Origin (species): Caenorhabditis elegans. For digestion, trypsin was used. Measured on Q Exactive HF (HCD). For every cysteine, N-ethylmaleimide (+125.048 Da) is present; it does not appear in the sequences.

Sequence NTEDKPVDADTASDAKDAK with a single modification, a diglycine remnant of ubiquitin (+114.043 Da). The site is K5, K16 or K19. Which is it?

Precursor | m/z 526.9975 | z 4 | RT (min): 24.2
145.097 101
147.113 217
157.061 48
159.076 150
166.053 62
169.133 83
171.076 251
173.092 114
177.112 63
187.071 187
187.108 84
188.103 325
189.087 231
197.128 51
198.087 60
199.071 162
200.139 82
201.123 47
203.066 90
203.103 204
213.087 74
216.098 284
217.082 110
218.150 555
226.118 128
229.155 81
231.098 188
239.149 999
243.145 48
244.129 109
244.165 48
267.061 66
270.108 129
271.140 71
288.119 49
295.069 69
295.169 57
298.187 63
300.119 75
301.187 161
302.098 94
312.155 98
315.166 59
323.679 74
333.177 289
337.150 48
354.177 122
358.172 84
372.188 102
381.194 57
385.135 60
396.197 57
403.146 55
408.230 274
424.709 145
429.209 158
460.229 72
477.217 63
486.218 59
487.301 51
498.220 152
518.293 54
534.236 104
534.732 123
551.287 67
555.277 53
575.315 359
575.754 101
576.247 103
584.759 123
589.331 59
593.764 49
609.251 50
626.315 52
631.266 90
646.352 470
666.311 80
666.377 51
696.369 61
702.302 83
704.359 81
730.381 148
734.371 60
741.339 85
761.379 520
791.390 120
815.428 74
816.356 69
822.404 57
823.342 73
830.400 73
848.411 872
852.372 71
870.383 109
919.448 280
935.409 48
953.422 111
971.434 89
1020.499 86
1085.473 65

The site turns out to be K16: NTEDKPVDADTASDAK(gg)DAK. Looking at y1 at 147.113, y2 at 218.150 and y3 at 333.177, the match is with K16, not with K19. Supporting ion data: y5 at 646.352, y6 at 761.379 and y7 at 848.411. Fit: K16, not K5.

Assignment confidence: very high
Annotation:
- 147.113: y1
- 218.150: y2
- 333.177: y3
- 575.315: y4
- 646.352: y5
- 323.679: y5^2
- 761.379: y6
- 381.194: y6^2
- 848.411: y7
- 424.709: y7^2
- 919.448: y8
- 460.229: y8^2
- 1020.499: y9
- 216.098: b2
- 1085.473: b10
- 593.764: b11^2
- 200.139: y2-H2O
- 201.123: y2-NH3
- 315.166: y3-H2O
- 372.188: y6-H2O^2
- 830.400: y7-H2O
- 198.087: b2-H2O
- 199.071: b2-NH3
- 953.422: b9-NH3
- 477.217: b9-NH3^2
- 534.236: b10-H2O^2
- 534.732: b10-NH3^2
- 584.759: b11-H2O^2
- 935.409: b17-H2O^2
- 188.103: a2
- 145.097: internal TA-CO
- 159.076: internal AS
- 169.133: internal PV-CO
- 173.092: internal TA
- 187.071: internal DA
- 189.087: internal DT-CO
- 197.128: internal PV
- 203.066: internal SD
- 203.103: internal TE-CO
- 213.087: internal TE-H2O
- 217.082: internal DT
- 231.098: internal TE
- 244.129: internal DK
- 270.108: internal ADT-H2O
- 288.119: internal ADT
- 302.098: internal DAD
- 312.155: internal PVD
- 358.172: internal K(gg)D
- 403.146: internal DADT
- 429.209: internal DAK(gg)
- 498.220: internal PVDAD